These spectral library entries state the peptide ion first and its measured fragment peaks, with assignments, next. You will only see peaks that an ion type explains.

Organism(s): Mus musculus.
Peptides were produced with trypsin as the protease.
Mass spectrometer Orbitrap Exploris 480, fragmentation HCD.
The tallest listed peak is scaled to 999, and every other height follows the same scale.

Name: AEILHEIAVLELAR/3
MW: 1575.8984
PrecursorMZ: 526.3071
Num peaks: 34
110.0711 253 imm. H
143.1177 78 int. AV-CO
171.1127 332 int. AV
173.0923 282 a2
175.1190 263 y1
199.1808 59 int. IL-CO
201.0872 288 b2
215.1394 103 int. EI-CO
227.1777 46 int. IL
229.1298 51 y2-NH3
243.1345 132 int. EI
246.1565 186 y2
267.1104 94 int. HE
301.1855 52 y5++
347.1809 112 b6++
359.2404 455 y3
380.1941 80 int. LHE
470.2678 114 y4-H2O
488.2837 960 y4
493.2756 96 int. EILH
564.3147 163 b5
575.8298 195 y10++
576.3337 201 y10++ iso1
601.3674 999 y5
632.3682 55 y11++
688.9130 98 y12++
693.3552 356 b6
700.4363 337 y6
771.4741 277 y7
806.4409 339 b7
877.4781 791 b8
884.5517 146 y8
976.5499 310 b9
1013.5982 204 y9
Assignment confidence: 99%

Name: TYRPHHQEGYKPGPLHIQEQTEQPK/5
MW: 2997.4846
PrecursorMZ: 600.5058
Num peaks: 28
110.0715 197 imm. H
129.1024 822 y1-H2O
136.0758 999 imm. Y
147.1130 146 y1
244.1658 528 y2
396.6994 169 b6++
460.7285 204 b7++
501.2705 128 y4
534.6177 304 y14+++
534.9505 327 y14+++ iso1
553.7639 246 b9++
597.1039 713 prec-NH3^5
597.3015 762 prec-NH3^5 iso1
597.5016 746 prec-NH3^5 iso2
597.6992 495 prec-NH3^5 iso3
633.6519 743 b16+++
635.2921 380 b10++
655.3342 391 b5
671.3466 348 b17+++
699.3416 372 b11++
714.0365 217 b18+++
730.3715 240 y6
752.8940 184 y13++
757.0476 170 b19+++
792.3939 197 b6
801.4199 632 y14++
970.4510 138 y8-NH3
987.4813 124 y8
Assignment confidence: 99%